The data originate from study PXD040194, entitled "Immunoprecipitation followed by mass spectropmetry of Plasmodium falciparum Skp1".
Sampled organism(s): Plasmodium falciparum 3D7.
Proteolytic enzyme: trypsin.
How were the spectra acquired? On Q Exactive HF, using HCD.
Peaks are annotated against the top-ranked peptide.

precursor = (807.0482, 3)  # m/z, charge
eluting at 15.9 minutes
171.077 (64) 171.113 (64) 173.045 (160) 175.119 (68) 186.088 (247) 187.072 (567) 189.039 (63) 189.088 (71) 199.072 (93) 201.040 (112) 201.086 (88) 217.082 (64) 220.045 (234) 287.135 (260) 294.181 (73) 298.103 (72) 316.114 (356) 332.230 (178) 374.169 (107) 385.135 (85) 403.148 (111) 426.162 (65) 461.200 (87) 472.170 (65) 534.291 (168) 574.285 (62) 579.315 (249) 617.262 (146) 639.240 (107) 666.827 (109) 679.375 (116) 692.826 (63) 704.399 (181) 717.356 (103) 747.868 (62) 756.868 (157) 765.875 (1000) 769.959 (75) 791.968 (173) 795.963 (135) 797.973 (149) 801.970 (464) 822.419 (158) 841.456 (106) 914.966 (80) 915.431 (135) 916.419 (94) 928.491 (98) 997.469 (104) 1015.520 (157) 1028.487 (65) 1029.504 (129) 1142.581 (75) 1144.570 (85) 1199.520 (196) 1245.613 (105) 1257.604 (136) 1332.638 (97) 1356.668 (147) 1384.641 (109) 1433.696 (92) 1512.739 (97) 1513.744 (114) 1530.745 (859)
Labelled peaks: [(171.077, "int(ST-H2O)"), (171.113, "int(GI)"), (186.088, "int(GQ)"), (187.072, "b2+"), (189.088, "int(ST)"), (199.072, "int(ES-H2O)"), (201.086, "int(AE)"), (217.082, "int(ES)"), (287.135, "int(TGQ)"), (298.103, "b3-H2O+"), (316.114, "b3+"), (332.230, "y3+"), (374.169, "int(STGQ)"), (385.135, "b4-H2O+"), (403.148, "b4+"), (472.170, "b5-H2O+"), (534.291, "y5+"), (666.827, "y13++"), (704.399, "y7+"), (717.356, "y14++"), (756.868, "y15-H2O++"), (765.875, "y15++"), (822.419, "y16++"), (841.456, "y8+"), (914.966, "y18++"), (928.491, "y9+"), (1015.520, "y10+"), (1144.570, "y11+"), (1245.613, "y12+"), (1332.638, "y13+"), (1433.696, "y14+"), (1512.739, "y15-H2O+"), (1513.744, "y15-H2O+ 13C"), (1530.745, "y15+")]
Candidate peptides:
* DAESSTGQIPTSTESSHGISDGKK	99%
Modifications: none | Calculated monoisotopic mass: 2418.1147 Da | Share of listed intensity explained: 62% | Backbone bonds with an ion: 16 of 23 | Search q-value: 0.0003 | Order not shown by the fragments: D1-A2, S5-T6, G7-Q8, G18-I19, S20-D21, G22-K24